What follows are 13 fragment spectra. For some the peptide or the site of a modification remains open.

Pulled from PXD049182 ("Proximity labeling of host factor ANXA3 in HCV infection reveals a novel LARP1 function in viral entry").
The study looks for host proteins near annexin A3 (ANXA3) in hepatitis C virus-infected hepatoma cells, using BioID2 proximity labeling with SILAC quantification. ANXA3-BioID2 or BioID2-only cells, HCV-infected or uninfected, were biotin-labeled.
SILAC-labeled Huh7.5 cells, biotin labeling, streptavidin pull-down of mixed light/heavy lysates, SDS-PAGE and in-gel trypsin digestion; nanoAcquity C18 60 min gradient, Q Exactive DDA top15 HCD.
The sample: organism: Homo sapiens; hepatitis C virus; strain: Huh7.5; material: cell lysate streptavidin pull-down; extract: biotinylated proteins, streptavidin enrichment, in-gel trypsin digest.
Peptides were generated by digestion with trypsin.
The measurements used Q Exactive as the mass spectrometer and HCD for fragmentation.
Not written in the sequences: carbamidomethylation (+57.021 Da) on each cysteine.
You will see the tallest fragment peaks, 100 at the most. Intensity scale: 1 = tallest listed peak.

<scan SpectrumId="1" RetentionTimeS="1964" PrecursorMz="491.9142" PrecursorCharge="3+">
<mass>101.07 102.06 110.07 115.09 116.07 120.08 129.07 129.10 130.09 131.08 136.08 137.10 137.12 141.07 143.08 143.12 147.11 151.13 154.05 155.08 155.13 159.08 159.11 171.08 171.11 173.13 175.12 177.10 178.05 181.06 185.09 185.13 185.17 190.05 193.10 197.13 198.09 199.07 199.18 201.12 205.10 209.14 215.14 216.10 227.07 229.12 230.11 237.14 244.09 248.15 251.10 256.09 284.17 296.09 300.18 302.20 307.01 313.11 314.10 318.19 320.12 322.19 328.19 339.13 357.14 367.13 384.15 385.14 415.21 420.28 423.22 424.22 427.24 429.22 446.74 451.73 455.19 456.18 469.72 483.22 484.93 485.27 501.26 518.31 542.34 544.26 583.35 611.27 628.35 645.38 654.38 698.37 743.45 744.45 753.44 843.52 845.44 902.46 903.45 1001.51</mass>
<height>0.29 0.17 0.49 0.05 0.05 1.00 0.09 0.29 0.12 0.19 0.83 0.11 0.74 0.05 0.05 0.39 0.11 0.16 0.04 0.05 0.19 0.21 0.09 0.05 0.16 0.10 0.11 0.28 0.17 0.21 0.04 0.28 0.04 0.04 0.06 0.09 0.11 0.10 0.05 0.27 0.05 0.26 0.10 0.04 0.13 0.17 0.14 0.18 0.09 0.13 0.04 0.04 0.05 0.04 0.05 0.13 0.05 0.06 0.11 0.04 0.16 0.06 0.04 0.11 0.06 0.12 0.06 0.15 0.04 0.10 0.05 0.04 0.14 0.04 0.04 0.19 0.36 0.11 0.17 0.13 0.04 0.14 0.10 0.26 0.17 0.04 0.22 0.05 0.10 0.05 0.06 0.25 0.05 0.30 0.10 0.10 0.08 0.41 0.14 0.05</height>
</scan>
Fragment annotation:
ion	m/z
y1	155.13
y2	284.17
y3	420.28
y4	583.35
y5	698.37
y6	845.44
y6(2+)	423.22
y7	902.46
y7(2+)	451.73
y8	1001.51
y8(2+)	501.26
b2	244.09
y1-H2O	137.12
b2-NH3	227.07
b3-H2O	313.11
b3-NH3	314.10
b4-H2O	384.15
b4-NH3	385.14
b5-H2O	455.19
b7-H2O	611.27
a1	101.07
a2	216.10
int(SAA)	230.11
int(GFD)	320.12
int(DYK[+8.0142])	415.21
int(YK[+8.0142]E)	429.22
immonium E	102.06
immonium F	120.08
immonium Y	136.08
Shortlist:
1. QDSAAVGFDYK[+8.0142]EK[+8.0142] - 99%
Chemical formula: C52[13C]12H96N12[15N]4O23 | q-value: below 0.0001 | Order taken from the database: Q1-D2, S3-A5

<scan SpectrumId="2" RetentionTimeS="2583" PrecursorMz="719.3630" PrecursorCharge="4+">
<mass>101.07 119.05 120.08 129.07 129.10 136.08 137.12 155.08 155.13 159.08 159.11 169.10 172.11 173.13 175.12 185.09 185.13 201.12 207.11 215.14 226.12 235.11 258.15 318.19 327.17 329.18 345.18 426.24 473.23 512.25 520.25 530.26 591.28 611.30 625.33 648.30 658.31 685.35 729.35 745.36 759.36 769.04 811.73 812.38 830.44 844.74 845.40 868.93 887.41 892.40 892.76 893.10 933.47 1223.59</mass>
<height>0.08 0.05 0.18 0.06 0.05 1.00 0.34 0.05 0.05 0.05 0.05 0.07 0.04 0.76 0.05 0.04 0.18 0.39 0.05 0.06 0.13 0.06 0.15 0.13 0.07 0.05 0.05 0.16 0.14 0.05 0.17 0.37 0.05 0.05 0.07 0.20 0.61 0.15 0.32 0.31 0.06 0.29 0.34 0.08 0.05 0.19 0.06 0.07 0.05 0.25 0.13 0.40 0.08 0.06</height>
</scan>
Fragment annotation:
ion	m/z
y1	185.13
y3	329.18
y5	473.23
y6	530.26
y8	658.31
y9	729.35
b2	201.12
b3	258.15
b4	345.18
y6-H2O	512.25
b4-H2O	327.17
b5-H2O	426.24
b7-H2O	625.33
b20-H2O(2+)	933.47
a2	173.13
int(GA)	129.07
int(SA)	159.08
int(AP)	169.10
int(PS)	185.09
int(YA-CO)	207.11
int(YA)	235.11
immonium Q	101.07
immonium Y	136.08
Shortlist:
1. SLGSVQAPSYGAR[+10.0083]PVSSAASVYAGAGGSGSR[+10.0083] - 90%
Chemical formula: C108[13C]12H192N30[15N]8O43 | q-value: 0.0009 | Order taken from the database: S1-L2, V5-Y22, G24-A25, G27-S28, G29-S30

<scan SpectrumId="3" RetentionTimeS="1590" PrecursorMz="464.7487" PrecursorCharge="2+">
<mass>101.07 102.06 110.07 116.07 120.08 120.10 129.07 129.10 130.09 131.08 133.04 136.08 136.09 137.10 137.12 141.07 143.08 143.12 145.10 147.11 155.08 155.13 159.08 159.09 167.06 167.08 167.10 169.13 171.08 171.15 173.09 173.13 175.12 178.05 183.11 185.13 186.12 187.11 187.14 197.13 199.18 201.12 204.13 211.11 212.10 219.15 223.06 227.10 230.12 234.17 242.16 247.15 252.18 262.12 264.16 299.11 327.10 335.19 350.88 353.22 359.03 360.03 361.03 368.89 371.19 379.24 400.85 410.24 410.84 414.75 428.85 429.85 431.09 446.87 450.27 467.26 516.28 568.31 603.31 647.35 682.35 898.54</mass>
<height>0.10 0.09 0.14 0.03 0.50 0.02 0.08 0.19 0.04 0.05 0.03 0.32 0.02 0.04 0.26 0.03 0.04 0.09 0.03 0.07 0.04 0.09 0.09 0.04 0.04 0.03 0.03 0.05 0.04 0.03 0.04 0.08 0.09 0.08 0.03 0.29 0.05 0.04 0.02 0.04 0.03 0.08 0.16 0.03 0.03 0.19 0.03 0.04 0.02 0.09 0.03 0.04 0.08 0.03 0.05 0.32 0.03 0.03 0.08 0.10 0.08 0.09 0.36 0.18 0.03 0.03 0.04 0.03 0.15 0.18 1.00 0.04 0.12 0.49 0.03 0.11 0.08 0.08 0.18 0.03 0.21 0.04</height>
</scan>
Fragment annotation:
ion	m/z
y1	185.13
y3	353.22
y4	410.24
y5	467.26
y6	568.31
y7	682.35
b2	247.15
a2	219.15
immonium F	120.08
Shortlist:
1. VFNTGGAPR[+10.0083] - 85%
Chemical formula: C34[13C]6H63N9[15N]4O12 | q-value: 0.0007 | Order taken from the database: V1-F2, A7-P8

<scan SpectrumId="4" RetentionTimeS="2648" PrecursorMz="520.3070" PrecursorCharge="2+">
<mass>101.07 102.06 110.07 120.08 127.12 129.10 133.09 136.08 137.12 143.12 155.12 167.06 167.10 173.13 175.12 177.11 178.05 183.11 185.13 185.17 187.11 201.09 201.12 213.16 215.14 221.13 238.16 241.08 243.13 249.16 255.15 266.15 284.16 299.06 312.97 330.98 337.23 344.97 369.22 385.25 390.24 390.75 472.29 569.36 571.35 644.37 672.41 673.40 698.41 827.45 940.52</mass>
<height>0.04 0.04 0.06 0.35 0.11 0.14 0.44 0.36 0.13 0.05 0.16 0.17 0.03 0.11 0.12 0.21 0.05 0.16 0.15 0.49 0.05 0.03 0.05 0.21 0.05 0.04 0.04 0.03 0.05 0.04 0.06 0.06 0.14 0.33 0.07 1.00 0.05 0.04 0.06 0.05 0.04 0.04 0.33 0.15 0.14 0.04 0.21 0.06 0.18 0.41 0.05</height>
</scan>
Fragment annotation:
ion	m/z
y1	185.13
y3	385.25
y5	569.36
y6	698.41
y7	827.45
b2	213.16
a2	185.17
immonium E	102.06
Shortlist:
1. VLEEALLSR[+10.0083] - 99%
Chemical formula: C39[13C]6H80N8[15N]4O15 | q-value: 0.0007 | Order taken from the database: V1-L2, A5-L6, L7-S8

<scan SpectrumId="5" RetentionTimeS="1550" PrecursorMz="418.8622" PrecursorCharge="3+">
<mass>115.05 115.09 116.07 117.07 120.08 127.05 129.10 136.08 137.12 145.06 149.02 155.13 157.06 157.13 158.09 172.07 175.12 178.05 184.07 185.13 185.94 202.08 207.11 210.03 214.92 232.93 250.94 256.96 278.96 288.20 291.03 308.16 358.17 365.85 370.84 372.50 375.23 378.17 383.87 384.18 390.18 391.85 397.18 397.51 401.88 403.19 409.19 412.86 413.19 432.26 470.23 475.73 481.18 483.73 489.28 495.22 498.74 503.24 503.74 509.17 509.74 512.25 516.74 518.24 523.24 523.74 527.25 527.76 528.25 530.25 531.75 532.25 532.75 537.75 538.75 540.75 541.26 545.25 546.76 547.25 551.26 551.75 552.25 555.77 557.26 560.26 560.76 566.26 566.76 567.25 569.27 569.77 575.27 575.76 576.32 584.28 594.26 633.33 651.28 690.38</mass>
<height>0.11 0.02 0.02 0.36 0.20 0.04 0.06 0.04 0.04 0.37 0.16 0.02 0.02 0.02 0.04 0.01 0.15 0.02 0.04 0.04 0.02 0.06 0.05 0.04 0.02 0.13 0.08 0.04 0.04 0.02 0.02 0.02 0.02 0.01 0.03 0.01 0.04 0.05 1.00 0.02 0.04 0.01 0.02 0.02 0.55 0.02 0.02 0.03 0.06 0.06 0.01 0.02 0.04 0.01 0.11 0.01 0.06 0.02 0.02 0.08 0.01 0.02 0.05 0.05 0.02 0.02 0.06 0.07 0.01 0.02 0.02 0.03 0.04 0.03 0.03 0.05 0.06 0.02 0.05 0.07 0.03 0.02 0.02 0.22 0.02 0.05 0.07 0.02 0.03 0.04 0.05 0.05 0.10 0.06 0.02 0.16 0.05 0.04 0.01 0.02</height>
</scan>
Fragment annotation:
ion	m/z
y1	175.12
y2	288.20
y7(2+)	483.73
y8(2+)	527.25
y9(3+)	370.84
b2	145.06
b3	202.08
y1-NH3	158.09
y8-H2O(2+)	518.24
y9-H2O(2+)	546.76
b2-H2O	127.05
b3-H2O	184.07
a2	117.07
precursor-H2O(3+)	412.86
y8(2+) iso1	527.76
Shortlist:
1. GSGSW[+31.9898]GCSRLR - 85%
Chemical formula: C49H79N19O18S | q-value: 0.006 | Order taken from the database: G1-S2, W5-R9

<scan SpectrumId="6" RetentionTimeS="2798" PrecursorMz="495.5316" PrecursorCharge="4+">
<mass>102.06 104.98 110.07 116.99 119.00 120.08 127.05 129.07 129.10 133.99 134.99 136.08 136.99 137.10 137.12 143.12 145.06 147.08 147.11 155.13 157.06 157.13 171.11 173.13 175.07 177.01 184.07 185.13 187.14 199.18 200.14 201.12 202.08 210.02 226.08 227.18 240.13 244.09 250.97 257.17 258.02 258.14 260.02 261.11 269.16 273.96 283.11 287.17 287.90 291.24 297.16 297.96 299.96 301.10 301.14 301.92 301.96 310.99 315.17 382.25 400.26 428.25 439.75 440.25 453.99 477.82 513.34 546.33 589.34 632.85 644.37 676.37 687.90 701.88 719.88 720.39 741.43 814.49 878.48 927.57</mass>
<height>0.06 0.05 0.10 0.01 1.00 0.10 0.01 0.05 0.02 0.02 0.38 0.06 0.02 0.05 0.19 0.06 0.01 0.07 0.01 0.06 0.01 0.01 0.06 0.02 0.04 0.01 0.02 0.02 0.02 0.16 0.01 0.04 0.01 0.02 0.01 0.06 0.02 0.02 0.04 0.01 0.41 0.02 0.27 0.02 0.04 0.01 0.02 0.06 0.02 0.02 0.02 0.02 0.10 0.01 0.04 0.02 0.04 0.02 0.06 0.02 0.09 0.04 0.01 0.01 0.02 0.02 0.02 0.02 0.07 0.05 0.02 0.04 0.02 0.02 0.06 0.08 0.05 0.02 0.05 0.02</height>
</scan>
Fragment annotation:
ion	m/z
y1	155.13
y2	291.24
y6	741.43
y7	878.48
y7(2+)	439.75
y10(2+)	589.34
y11(2+)	632.85
y12(2+)	676.37
y13(2+)	719.88
b2	227.18
b5	428.25
y1-H2O	137.12
y7-CH4SO	814.49
y12-CH4SO(2+)	644.37
a2	199.18
a5	400.26
immonium H	110.07
immonium F	120.08
y7(2+) iso1	440.25
y13(2+) iso1	720.39
Shortlist:
1. ILGSGISSSSVLHGM[+15.9949]VFK[+8.0142]K[+8.0142] - 98%
Chemical formula: C75[13C]12H147N19[15N]4O26S | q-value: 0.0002 | Order taken from the database: G3-G5, S10-L12, G14-F17

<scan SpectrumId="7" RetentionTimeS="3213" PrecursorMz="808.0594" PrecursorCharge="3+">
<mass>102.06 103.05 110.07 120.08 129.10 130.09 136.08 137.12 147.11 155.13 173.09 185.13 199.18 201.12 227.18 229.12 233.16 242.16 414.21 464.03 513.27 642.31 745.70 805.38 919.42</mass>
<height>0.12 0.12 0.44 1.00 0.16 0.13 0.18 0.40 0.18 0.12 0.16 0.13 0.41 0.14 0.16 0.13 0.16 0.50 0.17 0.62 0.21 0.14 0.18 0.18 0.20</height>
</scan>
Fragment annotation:
ion	m/z
y1	155.13
y2	242.16
y4	414.21
y5	513.27
y6	642.31
y7	805.38
y8	919.42
b2	173.09
y1-H2O	137.12
int(TV)	201.12
int(VE)	229.12
immonium E	102.06
immonium F	120.08
immonium Y	136.08
Shortlist:
1. ATVECVK[+8.0142]DQFGFINYEVGDSK[+8.0142] - 90%
Chemical formula: C94[13C]12H160N22[15N]4O36S | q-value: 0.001 | Order taken from the database: A1-T2, V3-I13, G18-D19

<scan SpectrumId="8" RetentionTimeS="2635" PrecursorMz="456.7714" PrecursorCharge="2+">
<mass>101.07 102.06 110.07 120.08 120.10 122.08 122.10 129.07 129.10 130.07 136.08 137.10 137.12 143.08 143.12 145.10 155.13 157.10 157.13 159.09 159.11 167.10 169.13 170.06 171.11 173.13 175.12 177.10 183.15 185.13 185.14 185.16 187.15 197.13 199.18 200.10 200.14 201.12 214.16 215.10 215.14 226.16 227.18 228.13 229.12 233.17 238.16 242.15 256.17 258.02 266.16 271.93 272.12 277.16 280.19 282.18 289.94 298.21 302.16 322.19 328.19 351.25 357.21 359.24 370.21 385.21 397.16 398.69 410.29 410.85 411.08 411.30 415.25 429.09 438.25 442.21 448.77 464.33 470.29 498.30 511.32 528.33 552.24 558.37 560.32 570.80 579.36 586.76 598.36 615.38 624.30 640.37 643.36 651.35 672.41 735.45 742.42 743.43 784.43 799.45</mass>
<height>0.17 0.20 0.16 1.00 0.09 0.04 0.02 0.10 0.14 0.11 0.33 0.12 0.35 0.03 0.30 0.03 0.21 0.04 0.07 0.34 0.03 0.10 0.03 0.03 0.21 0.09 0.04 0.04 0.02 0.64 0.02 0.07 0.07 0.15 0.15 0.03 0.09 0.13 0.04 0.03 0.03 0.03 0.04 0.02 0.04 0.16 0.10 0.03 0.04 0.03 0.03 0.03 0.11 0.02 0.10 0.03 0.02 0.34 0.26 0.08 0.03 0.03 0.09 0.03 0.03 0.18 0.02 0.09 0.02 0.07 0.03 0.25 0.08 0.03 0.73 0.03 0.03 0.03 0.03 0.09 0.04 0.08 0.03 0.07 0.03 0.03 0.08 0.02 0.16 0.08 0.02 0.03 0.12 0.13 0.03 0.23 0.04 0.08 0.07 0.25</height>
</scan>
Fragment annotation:
ion	m/z
y1	155.13
y2	302.16
y3	415.25
y4	528.33
y5	643.36
y5(2+)	322.19
y6	742.42
y7	799.45
b2	171.11
b4	385.21
b5	498.30
y1-H2O	137.12
y2-CH4SO	238.16
y7-CH4SO	735.45
a2	143.12
a4	357.21
Shortlist:
1. IGVDLIM[+15.9949]K[+8.0142] - 99%
Chemical formula: C34[13C]6H73N7[15N]2O12S | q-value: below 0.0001 | Order taken from the database: none

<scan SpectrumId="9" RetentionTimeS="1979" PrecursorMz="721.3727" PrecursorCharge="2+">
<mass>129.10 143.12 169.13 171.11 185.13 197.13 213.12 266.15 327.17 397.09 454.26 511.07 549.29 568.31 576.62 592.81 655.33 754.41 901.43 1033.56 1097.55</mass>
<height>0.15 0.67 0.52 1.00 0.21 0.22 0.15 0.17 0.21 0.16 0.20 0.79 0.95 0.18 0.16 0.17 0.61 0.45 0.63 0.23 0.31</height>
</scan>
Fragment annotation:
ion	m/z
y1	185.13
y4	454.26
y5	568.31
y6	655.33
y7	754.41
y8	901.43
y10	1097.55
y10(2+)	549.29
y11(2+)	592.81
b2	171.11
y10-CH4SO	1033.56
b4-H2O	327.17
a2	143.12
int(PV-CO)	169.13
int(PV)	197.13
Shortlist:
1. VASSPVM[+15.9949]VSNPATR[+10.0083] - 99%
Chemical formula: C53[13C]6H102N14[15N]4O21S | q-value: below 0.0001 | Order taken from the database: V1-A2, P5-V6, P11-T13

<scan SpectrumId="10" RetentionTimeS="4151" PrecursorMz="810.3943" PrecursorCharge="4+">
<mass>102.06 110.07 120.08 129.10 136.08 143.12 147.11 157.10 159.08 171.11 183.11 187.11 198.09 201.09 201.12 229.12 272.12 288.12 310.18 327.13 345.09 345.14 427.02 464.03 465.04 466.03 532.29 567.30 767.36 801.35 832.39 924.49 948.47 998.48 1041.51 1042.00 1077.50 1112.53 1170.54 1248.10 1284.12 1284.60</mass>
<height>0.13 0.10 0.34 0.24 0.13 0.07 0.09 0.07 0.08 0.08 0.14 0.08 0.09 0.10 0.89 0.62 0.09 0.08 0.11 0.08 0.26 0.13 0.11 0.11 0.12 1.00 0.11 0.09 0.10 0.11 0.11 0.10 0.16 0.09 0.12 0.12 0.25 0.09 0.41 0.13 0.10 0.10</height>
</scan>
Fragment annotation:
ion	m/z
y1	147.11
y4	567.30
y7	924.49
y15(2+)	948.47
y17(2+)	1041.51
y19(2+)	1112.53
y22(2+)	1248.10
y22(3+)	832.39
b2	229.12
y1-H2O	129.10
b3-H2O	310.18
a1	102.06
a2	201.12
int(VG)	157.10
int(SA)	159.08
int(SV)	187.11
int(AE)	201.09
int(AEA)	272.12
int(SAE)	288.12
int(GSAE)	345.14
immonium H	110.07
immonium F	120.08
Shortlist:
1. EVVGSAEAGVDAASVSEEFRADHPFLFCIK as its M+1 isotope - 30%

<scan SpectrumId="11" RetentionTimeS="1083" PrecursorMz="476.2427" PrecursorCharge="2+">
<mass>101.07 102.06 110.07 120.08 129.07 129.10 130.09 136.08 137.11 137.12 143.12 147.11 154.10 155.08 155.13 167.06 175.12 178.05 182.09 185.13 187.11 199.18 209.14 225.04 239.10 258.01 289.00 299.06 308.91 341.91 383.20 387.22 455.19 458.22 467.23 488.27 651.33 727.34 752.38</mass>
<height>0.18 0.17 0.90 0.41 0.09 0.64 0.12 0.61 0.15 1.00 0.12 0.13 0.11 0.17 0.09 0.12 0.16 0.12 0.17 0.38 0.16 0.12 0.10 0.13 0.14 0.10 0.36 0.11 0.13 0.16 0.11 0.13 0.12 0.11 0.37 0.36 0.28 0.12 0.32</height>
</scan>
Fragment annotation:
ion	m/z
y1	185.13
y3	387.22
y4	488.27
y5	651.33
y6	752.38
b2-H2O	182.09
a1	101.07
precursor-H2O(2+)	467.23
immonium Y	136.08
Shortlist:
1. QATYTTTR[+10.0083] - 99%
Chemical formula: C33[13C]6H64N8[15N]4O15 | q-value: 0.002 | Order taken from the database: Q1-A2

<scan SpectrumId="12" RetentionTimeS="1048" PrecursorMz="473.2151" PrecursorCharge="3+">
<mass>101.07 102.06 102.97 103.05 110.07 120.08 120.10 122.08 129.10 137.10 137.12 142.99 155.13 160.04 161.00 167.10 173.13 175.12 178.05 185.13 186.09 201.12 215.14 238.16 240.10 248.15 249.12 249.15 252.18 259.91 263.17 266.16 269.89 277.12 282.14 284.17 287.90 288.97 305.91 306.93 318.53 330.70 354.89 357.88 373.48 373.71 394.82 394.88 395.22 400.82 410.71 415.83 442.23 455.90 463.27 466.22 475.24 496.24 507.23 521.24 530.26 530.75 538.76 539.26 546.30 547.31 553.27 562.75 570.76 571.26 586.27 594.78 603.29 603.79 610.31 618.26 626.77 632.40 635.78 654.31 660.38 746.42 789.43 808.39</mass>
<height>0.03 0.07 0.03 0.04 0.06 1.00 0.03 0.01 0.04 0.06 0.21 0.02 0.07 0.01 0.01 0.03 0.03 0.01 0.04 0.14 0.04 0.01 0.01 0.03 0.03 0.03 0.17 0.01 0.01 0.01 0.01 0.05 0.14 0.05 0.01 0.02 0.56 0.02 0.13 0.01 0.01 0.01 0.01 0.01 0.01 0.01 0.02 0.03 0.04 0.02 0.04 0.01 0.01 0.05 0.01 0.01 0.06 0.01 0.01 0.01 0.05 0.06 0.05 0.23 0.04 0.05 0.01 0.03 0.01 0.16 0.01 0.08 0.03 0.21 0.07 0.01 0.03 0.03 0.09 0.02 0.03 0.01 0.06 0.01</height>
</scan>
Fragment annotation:
ion	m/z
y1	185.13
y3	442.23
y7(2+)	507.23
y9(2+)	635.78
b2	277.12
y4-H2O	553.27
y5-CH4SO	654.31
y7-CH4SO(2+)	475.24
y8-NH3(2+)	562.75
y9-CH4SO(2+)	603.79
y9-H2O(2+)	626.77
a2	249.12
immonium Q	101.07
immonium E	102.06
immonium F	120.08
Shortlist:
1. FEQER[+10.0083]M[+15.9949]EQER[+10.0083] - 55%

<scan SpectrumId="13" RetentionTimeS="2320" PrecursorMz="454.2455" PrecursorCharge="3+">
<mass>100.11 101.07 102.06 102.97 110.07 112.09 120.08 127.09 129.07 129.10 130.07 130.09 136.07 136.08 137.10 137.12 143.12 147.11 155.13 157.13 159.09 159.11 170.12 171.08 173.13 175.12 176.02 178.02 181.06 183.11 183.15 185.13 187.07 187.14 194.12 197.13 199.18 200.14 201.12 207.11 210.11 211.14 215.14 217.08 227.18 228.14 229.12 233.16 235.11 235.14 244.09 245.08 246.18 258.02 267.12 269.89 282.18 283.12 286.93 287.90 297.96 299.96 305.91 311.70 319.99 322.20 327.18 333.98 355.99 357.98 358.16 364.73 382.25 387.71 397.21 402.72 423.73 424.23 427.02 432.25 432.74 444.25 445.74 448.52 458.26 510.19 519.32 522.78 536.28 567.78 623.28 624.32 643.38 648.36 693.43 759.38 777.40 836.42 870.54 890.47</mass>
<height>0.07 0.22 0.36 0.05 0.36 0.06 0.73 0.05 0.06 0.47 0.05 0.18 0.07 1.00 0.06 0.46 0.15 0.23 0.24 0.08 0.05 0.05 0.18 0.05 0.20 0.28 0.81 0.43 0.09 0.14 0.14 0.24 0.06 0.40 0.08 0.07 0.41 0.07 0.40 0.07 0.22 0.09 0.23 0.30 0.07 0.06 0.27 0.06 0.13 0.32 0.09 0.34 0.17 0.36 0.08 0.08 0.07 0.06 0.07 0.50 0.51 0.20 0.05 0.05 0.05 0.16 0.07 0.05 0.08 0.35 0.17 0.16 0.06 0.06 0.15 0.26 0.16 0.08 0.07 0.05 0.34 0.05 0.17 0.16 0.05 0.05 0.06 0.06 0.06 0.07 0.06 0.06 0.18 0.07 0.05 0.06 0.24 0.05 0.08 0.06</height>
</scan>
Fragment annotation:
ion	m/z
y1	155.13
y3	382.25
y4	519.32
y5	648.36
y6	777.40
y7	890.47
y7(2+)	445.74
y9(2+)	567.78
y10(2+)	624.32
b2	227.18
y1-H2O	137.12
y3-NH3(2+)	183.11
y6-H2O	759.38
a2	199.18
immonium E	102.06
immonium H	110.07
Shortlist:
1. ILDEIEEHNIK[+8.0142] - 90%
Chemical formula: C53[13C]6H97N13[15N]2O21 | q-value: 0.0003 | Order taken from the database: D3-E4, N9-I10